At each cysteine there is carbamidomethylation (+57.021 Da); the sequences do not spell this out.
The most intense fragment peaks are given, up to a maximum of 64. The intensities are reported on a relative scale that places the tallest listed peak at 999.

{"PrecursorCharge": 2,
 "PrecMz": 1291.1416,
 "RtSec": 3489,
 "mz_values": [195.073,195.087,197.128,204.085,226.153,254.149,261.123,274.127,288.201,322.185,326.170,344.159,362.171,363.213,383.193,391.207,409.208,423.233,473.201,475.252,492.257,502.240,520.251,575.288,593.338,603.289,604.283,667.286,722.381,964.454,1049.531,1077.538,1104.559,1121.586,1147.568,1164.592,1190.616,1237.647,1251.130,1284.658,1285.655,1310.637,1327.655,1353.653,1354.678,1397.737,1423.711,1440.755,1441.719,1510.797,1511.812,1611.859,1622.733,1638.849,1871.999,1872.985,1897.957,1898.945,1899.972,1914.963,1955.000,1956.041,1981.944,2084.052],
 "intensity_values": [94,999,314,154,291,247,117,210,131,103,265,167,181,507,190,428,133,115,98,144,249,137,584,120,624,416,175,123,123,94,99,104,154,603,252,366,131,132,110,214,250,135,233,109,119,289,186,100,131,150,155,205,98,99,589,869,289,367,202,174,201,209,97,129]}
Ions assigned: none
Likeliest peptide: unassigned

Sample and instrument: Protease used: trypsin. Fragmentation: HCD.